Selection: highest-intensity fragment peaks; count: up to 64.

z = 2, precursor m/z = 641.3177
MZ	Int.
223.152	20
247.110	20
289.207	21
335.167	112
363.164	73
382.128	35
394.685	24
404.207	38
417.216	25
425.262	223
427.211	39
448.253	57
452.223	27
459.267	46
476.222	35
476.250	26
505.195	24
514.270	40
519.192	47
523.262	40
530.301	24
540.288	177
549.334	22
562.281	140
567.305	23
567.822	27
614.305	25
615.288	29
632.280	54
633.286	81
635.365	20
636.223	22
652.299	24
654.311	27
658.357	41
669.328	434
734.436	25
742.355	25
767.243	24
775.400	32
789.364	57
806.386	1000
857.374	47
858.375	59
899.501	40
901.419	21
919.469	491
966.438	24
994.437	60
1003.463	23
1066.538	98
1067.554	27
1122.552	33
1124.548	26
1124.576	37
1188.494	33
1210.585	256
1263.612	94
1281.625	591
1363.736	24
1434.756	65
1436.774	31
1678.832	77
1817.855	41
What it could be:
1. ASGFIHEDHLR (99%)
Mods: none | Formula: C56H84N18O17 | Calculated monoisotopic mass: 1280.6262 Da | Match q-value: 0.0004 | From protein: Myosin regulatory light polypeptide 9 (Myl9, Q9CQ19) | Location: 114-124 | Taxon: Mus musculus | Precursor neutral mass: 1280.621 Da | Peptide ends: one end was not made by the enzyme
Fragment ions: y3 = 425.262, y4 = 540.288, y5 = 669.328, y5²⁺ = 335.167, y6 = 806.386, y7 = 919.469, y8 = 1066.538, y9²⁺ = 562.281, y10 = 1210.585, b4 = 363.164, b5 = 476.250, b7 = 742.355, b8 = 857.374, b9 = 994.437, y4-NH3 = 523.262, y5-NH3 = 652.299, y6-NH3 = 789.364, y6-H2O²⁺ = 394.685, a5 = 448.253, a9 = 966.438, parent = 1281.625, internal HEDH = 519.192

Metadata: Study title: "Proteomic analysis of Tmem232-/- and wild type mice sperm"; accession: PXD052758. The sample was prepared from Mus musculus. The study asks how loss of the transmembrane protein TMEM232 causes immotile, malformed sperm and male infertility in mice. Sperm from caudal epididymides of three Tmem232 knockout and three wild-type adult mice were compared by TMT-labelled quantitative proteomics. Experimental condition: material: sperm from caudal epididymis; time: 8 weeks old; multiplexed genotypes: Tmem232 knockout and wild type. The peptides result from digestion with trypsin. The instrument used was timsTOF Pro. Fragment peaks have been charge-reduced to 1+ wherever their charge could be determined.